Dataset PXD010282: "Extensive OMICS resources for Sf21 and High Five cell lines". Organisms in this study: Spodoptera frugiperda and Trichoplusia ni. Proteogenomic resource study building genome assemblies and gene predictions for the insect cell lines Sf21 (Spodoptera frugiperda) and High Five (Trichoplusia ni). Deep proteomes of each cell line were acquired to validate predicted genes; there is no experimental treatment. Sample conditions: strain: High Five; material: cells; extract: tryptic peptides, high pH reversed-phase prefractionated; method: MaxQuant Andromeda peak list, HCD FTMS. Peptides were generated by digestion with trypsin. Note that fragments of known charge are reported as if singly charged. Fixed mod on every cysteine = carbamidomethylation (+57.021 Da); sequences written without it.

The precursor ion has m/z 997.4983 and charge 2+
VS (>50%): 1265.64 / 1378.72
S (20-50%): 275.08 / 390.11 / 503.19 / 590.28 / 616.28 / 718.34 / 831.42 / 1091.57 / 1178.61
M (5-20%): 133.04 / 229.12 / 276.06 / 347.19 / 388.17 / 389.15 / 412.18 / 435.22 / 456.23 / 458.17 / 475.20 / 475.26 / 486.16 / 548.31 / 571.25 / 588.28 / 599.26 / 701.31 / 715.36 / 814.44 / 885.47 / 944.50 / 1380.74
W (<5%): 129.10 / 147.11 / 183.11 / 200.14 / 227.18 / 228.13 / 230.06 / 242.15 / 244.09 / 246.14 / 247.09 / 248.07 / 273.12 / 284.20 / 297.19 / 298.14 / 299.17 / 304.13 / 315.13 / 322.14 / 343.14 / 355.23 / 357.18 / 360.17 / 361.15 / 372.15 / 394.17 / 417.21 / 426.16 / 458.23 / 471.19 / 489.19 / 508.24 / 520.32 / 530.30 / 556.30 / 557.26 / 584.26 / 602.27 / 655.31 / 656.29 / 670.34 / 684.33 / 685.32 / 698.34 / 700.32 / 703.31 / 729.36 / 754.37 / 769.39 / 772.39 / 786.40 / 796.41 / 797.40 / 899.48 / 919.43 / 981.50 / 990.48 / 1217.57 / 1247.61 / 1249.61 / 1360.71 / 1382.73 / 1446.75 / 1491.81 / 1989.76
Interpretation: IDCNIISSFILQDQAEK [very high, 99%]
Mods: only the fixed ones; Elemental formula: C86H140N22O30S; Theoretical neutral mass: 1992.9826 Da; Precursor mass error: -0.3 ppm; Matched intensity: 75%; Backbone bonds with an ion: 13 of 16; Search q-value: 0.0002; Measured neutral mass: 1992.982 Da; Residues whose order the peaks leave open: I1-D2, D13-Q14, A15-E16
Peak identities:
y1: 147.11
y3: 347.19
y5: 590.28
y6: 718.34
y7: 831.42
y8: 944.50
y9: 1091.57
y10: 1178.61
y11: 1265.64
y12: 1378.72
y13: 1491.81
b2: 229.12
b3: 389.15
b4: 503.19
b5: 616.28
b6: 729.36
y1-H2O: 129.10
y4-NH3: 458.23
y6-H2O: 700.32
y6-NH3: 701.31
y12-H2O: 1360.71
b4-NH3: 486.16
a3: 361.15
a4: 475.20
a5: 588.28
internal-NI-CO: 200.14
internal-II: 227.18
internal-NI: 228.13
internal-LQ: 242.15
internal-QD: 244.09
internal-CN-CO: 247.09
internal-DC-CO: 248.07
internal-CN: 275.08
internal-DC: 276.06
internal-SSF-H2O: 304.13
internal-SSF: 322.14
internal-ILQ: 355.23
internal-LQD: 357.18
internal-QDQ: 372.15
internal-CNI: 388.17
internal-DCN: 390.11
internal-ISSF: 435.22
Imm-C(cam): 133.04